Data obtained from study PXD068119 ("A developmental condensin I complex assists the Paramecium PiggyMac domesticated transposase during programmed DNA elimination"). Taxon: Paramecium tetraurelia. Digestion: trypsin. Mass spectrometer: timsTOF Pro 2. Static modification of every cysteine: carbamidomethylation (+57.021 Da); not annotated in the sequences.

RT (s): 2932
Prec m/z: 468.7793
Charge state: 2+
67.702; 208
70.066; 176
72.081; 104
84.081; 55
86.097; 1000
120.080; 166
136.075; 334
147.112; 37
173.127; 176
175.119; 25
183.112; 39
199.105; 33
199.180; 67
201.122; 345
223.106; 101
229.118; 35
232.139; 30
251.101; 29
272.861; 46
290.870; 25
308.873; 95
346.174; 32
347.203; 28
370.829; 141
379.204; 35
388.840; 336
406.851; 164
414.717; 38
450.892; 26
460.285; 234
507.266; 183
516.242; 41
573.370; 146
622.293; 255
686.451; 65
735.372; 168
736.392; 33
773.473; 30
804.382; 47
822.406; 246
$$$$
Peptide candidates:
* YSLILTAR, probability 99%
Chemical formula: C43H73N11O12 | Error: +0.0 ppm | Matched intensity: 38% | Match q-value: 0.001 | Taxon: Paramecium tetraurelia
Peak identities:
86.097	imm L/I
136.075	imm Y
175.119	y1
223.106	a2
251.101	b2
346.174	b3-H2O
347.203	y3
460.285	y4
573.370	y5
686.451	y6
773.473	y7